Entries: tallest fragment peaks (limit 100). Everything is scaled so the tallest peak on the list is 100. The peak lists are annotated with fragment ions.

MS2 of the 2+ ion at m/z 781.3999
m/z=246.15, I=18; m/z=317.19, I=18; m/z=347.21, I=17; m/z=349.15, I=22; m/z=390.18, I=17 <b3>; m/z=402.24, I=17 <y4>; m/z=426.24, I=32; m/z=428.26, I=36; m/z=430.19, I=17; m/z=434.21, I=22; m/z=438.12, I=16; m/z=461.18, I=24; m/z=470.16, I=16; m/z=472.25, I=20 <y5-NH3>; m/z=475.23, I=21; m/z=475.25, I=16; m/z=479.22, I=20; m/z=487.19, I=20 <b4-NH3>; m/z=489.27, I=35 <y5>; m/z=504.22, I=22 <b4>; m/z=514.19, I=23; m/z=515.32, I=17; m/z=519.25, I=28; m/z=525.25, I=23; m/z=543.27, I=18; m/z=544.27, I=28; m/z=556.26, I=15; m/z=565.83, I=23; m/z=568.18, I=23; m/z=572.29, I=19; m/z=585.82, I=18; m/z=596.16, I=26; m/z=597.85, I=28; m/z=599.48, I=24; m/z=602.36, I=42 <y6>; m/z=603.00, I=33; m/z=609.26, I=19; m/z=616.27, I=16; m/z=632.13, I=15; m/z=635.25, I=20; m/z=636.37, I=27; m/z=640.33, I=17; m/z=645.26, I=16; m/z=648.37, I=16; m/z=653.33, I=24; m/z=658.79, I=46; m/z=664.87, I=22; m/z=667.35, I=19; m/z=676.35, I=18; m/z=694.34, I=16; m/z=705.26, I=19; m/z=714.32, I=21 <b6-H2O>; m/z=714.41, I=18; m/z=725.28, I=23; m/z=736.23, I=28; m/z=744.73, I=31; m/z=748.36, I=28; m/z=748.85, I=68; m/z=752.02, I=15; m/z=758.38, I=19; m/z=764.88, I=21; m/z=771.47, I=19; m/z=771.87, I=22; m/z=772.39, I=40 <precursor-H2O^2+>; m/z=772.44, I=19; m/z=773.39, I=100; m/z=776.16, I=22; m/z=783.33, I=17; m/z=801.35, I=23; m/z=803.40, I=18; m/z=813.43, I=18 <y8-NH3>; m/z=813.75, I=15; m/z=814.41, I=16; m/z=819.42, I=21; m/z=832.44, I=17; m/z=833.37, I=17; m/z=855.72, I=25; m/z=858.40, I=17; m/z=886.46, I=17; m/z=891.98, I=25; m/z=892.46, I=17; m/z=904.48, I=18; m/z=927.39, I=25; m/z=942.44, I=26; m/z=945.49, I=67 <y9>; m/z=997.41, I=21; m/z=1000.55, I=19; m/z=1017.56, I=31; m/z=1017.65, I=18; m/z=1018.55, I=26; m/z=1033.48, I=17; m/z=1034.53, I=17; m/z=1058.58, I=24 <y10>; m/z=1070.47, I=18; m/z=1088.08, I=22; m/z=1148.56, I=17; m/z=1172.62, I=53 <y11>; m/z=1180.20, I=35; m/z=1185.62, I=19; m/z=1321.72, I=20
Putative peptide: QNFNLDVELSVAGR
Assignment confidence: probable
Backbone bonds with an ion: 6 of 13
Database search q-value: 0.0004

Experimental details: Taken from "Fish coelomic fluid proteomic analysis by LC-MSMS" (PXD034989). Whole fluids stacked on NuPAGE gel and in-gel trypsin digested; HPLC fractions digested in solution. nanoLC on Aurora C18 column with 120 min (fluids) or 40 min (fractions) gradient, timsTOF Pro PASEF DDA. Peptides were produced with trypsin as the protease. Acquisition was done on timsTOF Pro.